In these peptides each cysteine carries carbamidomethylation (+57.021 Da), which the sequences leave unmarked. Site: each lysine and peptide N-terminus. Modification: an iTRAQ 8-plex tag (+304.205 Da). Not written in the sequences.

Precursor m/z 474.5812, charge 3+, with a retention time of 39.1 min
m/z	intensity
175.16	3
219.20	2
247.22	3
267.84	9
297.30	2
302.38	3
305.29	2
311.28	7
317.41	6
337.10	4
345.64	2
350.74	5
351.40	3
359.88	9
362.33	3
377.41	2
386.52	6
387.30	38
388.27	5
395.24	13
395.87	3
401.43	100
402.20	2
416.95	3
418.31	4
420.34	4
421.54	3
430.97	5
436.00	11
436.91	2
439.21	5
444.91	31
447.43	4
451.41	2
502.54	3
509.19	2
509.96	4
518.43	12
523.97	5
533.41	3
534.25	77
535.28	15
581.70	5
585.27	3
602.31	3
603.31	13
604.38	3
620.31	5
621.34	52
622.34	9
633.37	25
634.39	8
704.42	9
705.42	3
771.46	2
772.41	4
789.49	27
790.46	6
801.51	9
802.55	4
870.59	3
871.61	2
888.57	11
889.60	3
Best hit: DNSPAVFPDR (prob. 99%)
Precursor mass error: -2.5 ppm; Intensity explained: 78%; Bonds covered: 6 of 9; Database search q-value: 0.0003; Protein: RNA polymerase II subunit A C-terminal domain phosphatase (Ctdp1, A0A0G2K0J7); Location: 798-807; Observed mass: 1420.722 Da
Ion assignments:
175.16	3	y1
219.20	2	?
247.22	3	?
267.84	9	y4^2 or b2^2
297.30	2	?
302.38	3	?
305.29	2	?
311.28	7	?
317.41	6	y5^2
337.10	4	?
345.64	2	?
350.74	5	?
351.40	3	?
359.88	9	b4^2
362.33	3	?
377.41	2	?
386.52	6	?
387.30	38	y3
388.27	5	y3 13C
395.24	13	b5^2
395.87	3	?
401.43	100	y7^2
402.20	2	?
416.95	3	?
418.31	4	?
420.34	4	b1
421.54	3	?
430.97	5	?
436.00	11	b6-H2O^2 or y8-H2O^2
436.91	2	?
439.21	5	?
444.91	31	y8^2 or b6^2
447.43	4	?
451.41	2	?
502.54	3	?
509.19	2	?
509.96	4	?
518.43	12	b7^2
523.97	5	?
533.41	3	?
534.25	77	y4 or b2
535.28	15	?
581.70	5	?
585.27	3	?
602.31	3	?
603.31	13	b3-H2O
604.38	3	?
620.31	5	?
621.34	52	b3
622.34	9	b3 13C
633.37	25	y5
634.39	8	y5 13C
704.42	9	y6
705.42	3	y6 13C
771.46	2	b5-H2O
772.41	4	?
789.49	27	b5
790.46	6	b5 13C
801.51	9	y7
802.55	4	y7 13C
870.59	3	?
871.61	2	?
888.57	11	b6 or y8
889.60	3	?

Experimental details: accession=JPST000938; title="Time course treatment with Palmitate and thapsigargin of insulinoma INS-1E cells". The biological source of the sample is Rattus rattus. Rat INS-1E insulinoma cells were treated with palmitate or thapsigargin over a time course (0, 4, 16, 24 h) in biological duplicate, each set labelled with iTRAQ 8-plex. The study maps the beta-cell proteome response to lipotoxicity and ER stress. The sample: material: INS-1E insulinoma cells; strain: INS-1E. Protein digestion was performed with trypsin. How were the spectra acquired? On LTQ Orbitrap Velos, using CID. Fragment tolerance: 0.5 m/z.